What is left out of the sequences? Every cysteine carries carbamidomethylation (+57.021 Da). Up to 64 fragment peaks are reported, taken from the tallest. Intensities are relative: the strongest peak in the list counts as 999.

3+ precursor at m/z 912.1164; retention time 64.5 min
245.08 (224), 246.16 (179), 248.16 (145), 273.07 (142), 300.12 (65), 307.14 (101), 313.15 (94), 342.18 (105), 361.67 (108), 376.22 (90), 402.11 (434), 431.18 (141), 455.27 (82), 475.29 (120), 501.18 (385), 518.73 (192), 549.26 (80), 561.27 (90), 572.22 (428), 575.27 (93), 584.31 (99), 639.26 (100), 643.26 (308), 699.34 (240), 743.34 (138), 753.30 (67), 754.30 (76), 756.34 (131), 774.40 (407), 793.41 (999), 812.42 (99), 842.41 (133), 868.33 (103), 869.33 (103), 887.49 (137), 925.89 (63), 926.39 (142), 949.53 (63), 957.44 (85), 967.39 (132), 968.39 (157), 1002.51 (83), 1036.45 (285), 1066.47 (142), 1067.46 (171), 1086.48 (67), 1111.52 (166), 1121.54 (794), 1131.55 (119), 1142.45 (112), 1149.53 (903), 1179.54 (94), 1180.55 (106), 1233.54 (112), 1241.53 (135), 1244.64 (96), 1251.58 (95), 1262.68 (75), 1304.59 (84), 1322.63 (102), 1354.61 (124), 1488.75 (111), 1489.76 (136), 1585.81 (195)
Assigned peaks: y2 +TK (248.16) | y3 +Q (376.22) | y4 +V (475.29) | y7 +PSD (774.40) | y8 +L (887.49) | y9 +D (1002.51) | y10 +E (1131.55) | y11 +L (1244.64) | y13 +PF (1488.75) | y14 +P (1585.81) | y14^2 (793.41) | b4 (431.18) | b6^2 +PP (313.15) | b7^2 +P (361.67) | b10 +PCG (1036.45) | b10^2 (518.73) | b11 +L (1149.53) | b11^2 (575.27) | b21-H2O^2 (1121.54) | internal-ED (245.08) | internal-PSD (300.12) | internal-PPF (342.18) | internal-LPPF (455.27) | internal-PPFLE (584.31) | internal-PPFLED (699.34) | y13 isotope (1489.76)
Peptide call: CGGRPPPPCGLPPFLEDLPSDVQTK
Confidence: 99%
Modifications: only the fixed ones
Monoisotopic mass: 2733.3255 Da
Bonds covered: 14 of 24

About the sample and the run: Protease used: trypsin. Fragmentation mode: HCD.